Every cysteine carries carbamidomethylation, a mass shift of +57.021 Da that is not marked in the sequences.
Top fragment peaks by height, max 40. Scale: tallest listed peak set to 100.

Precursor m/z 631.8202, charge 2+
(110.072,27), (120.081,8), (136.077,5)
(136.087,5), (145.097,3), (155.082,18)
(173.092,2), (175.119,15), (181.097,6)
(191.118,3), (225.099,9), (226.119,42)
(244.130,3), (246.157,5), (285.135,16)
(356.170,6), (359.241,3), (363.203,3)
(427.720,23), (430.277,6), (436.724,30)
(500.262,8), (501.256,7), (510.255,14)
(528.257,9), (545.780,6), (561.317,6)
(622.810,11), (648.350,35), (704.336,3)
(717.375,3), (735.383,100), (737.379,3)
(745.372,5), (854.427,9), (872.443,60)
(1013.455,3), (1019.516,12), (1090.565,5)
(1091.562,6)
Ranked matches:
- ATAFHSSMALAR | 0.99
Modifications: none | Molecular formula: C54H87N17O16S | Theoretical neutral mass: 1261.6237 Da | Matched intensity: 91% | Bond coverage: 10 of 11
Annotated peaks: 110.072 (Imm-H); 120.081 (Imm-F); 145.097 (a2); 155.082 (b2-H2O); 173.092 (b2); 175.119 (y1); 225.099 (int(HS)); 226.119 (b3-H2O); 244.130 (b3); 246.157 (y2); 285.135 (int(FH)); 356.170 (int(AFH)); 359.241 (y3); 427.720 (y8-H2O^2); 430.277 (y4); 436.724 (y8^2); 500.262 (a5); 501.256 (y9-H2O^2); 510.255 (y9^2); 528.257 (b5); 545.780 (y10^2); 561.317 (y5); 622.810 (precursor-H2O^2); 648.350 (y6); 717.375 (y7-H2O); 735.383 (y7); 854.427 (y8-H2O); 872.443 (y8); 1019.516 (y9)

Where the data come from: Sample source (organism): Homo sapiens. Which fragmentation method? HCD.